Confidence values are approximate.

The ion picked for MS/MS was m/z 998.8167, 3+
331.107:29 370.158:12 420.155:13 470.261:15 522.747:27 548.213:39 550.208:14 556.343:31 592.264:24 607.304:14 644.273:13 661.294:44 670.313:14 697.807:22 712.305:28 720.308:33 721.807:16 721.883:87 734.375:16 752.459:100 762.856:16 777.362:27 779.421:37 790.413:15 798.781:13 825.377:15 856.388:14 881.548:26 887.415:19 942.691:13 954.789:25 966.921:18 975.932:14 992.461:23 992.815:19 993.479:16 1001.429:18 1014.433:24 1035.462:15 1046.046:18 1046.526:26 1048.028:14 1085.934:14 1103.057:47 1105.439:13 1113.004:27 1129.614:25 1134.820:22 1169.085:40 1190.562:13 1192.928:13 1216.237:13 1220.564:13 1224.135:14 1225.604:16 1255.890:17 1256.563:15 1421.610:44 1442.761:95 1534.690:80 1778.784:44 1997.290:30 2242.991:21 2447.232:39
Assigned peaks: 556.343 y5; 752.459 y7; 1129.614 y10; 1442.761 y13; 721.883 y13²⁺; 1046.046 y19²⁺; 1103.057 y20²⁺; 2447.232 y22; 1224.135 y22²⁺; 420.155 b4; 548.213 b5; 661.294 b6; 1001.429 b9; 1778.784 b16; 2242.991 b20; 331.107 b3-H2O; 644.273 b6-NH3; 1421.610 b13-H2O; 1534.690 b14-H2O; 992.815 prec-H2O³⁺
Possible sequences:
#1 STC[+57.0215]AQLENPSVETLPESTFEPVPIQAK with a sodium ion in place of a proton (+21.982 Da); the site is not settled, 40%

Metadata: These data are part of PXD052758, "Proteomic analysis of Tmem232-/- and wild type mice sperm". Sample: Mus musculus. Recorded for this sample: material: sperm from caudal epididymis; time: 8 weeks old; multiplexed genotypes: Tmem232 knockout and wild type. The enzyme used for digestion was trypsin. Instrument: timsTOF Pro. These are deconvoluted peaks, so an ion of higher charge, the precursor included, can appear at its 1+ m/z.